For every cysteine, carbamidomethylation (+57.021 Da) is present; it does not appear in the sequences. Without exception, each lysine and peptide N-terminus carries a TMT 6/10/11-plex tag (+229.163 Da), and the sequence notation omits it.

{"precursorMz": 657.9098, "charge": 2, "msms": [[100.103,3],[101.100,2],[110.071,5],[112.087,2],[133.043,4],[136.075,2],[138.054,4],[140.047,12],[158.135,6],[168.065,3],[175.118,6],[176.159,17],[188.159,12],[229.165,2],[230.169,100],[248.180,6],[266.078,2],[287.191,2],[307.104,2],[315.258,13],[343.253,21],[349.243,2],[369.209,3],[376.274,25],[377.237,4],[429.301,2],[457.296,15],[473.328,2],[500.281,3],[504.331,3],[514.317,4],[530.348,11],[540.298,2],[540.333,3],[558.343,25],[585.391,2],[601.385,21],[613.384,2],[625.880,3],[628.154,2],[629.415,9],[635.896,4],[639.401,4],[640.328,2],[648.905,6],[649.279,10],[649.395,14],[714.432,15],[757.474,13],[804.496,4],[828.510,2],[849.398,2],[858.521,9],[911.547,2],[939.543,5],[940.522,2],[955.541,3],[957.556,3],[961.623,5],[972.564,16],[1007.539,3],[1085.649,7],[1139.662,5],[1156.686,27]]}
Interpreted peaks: 230.169: intact tag, 315.258: a1, 343.253: b1, 376.274: y1, 429.301: a2, 457.296: b2, 504.331: y2, 530.348: a3, 540.333: b3-H2O, 558.343: b3, 601.385: y3, 639.401: b4-H2O, 648.905: precursor-H2O++, 649.395: precursor-NH3++, 714.432: b5, 757.474: y5, 858.521: y6, 911.547: a7, 939.543: b7, 955.541: y7-NH3, 972.564: y7
Candidates:
1) LNTVGPQK [99%]
PTMs: only the fixed ones; Molecular formula: C53[13C]8H105N13[15N]2O16; Mass error: -1.7 ppm; Explained intensity: 61%; Cleavages seen: 6 of 7; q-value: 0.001; Precursor neutral mass: 1313.805 Da

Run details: The sample under study is from Nematostella vectensis. Conditions of this sample: material: decellularized mesoglea (extracellular matrix). enzyme=trypsin. For these measurements the instrument was Q Exactive.